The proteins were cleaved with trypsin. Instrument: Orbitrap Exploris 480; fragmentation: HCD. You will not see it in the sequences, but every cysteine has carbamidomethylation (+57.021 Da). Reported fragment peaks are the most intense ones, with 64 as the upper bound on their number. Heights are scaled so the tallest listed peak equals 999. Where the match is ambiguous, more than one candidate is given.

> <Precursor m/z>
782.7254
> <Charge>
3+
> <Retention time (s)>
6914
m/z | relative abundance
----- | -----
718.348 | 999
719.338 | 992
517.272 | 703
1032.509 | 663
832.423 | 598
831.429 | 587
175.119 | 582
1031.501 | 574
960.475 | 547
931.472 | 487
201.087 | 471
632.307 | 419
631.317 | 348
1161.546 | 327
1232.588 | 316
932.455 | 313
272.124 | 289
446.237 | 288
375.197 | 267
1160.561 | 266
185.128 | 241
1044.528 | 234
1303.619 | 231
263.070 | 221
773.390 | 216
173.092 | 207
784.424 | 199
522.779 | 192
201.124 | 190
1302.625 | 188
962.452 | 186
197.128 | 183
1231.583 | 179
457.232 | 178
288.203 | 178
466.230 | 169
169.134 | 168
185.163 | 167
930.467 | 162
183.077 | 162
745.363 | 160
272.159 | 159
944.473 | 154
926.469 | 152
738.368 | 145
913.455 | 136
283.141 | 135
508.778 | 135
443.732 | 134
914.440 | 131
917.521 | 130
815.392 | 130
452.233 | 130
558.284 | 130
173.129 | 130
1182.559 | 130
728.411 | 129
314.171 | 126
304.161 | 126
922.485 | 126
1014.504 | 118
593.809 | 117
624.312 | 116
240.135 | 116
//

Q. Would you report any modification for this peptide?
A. Yes (deamidation on N2).

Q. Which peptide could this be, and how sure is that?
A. MN(deam)KGELVSAIAAEAELSNAAAER
Est. probability: 90%

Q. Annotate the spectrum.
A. y7 (718.348), y5 (517.272), y10 iso1 (1032.509), y8 (831.429), y1 (175.119), y10 (1031.501), y9 (960.475), b9 (931.472), internal-AE (201.087), y6 (631.317), internal-AAE (272.124), y4 (446.237), y3 (375.197), y11 (1160.561), internal-AI (185.128), b10 (1044.528), y13 iso1 (1303.619), b7 (773.390), internal-AE-CO (173.092), b10++ (522.779), internal-LS (201.124), y13 (1302.625), y12 (1231.583), b9-H2O++ (457.232), b9++ (466.230), internal-AE-H2O (183.077), internal-SAI (272.159), b9-H2O (913.455), b9-NH3 (914.440), b11++ (558.284), internal-LS-CO (173.129), internal-AEL (314.171), y2 (304.161), b12++ (593.809)

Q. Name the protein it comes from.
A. Histone-like bacterial DNA-binding protein (hupB, Q1LE15), residues 1 to 23.

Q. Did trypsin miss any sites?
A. Count: 1. Location: after K3.

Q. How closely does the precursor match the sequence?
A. Theoretical m/z 782.7250; mass error +0.5 ppm.